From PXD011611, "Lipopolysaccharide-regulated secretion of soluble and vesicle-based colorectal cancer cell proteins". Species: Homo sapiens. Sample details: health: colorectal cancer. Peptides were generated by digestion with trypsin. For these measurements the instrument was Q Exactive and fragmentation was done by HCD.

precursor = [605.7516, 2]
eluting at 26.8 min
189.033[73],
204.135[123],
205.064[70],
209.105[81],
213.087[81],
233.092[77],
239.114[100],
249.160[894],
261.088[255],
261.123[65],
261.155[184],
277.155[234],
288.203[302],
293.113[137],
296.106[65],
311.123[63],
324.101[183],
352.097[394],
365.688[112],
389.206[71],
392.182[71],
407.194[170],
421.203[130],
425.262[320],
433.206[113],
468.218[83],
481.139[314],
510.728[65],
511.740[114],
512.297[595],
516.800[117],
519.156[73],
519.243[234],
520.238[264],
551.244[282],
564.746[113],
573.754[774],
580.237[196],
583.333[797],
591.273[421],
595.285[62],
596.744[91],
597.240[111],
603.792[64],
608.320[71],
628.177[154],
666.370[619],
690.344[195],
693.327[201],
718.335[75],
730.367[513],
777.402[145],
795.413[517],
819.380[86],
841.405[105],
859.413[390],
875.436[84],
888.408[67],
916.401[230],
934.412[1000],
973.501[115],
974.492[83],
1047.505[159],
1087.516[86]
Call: [Formyl]-C[Carbamidomethyl]YEM[Oxidation]ASHLR (prob. 90%)
Molecular formula: C49H75N15O17S2
Monoisotopic mass: 1209.4907 Da
Residues the ladder does not order: L8-R9
Annotation:
583.333 → y5
573.754 → parent-CH4SO^2
666.370 → y6-CH4SO
512.297 → y4
795.413 → y7-CH4SO
730.367 → y6
352.097 → b2
859.413 → y7
425.262 → y3
481.139 → b3
288.203 → y2
324.101 → a2
628.177 → b4
421.203 → y7-H2O^2
511.740 → y8^2
365.688 → y6^2
597.240 → parent-NH3^2
841.405 → y7-H2O
596.744 → parent-H2O^2
189.033 → b1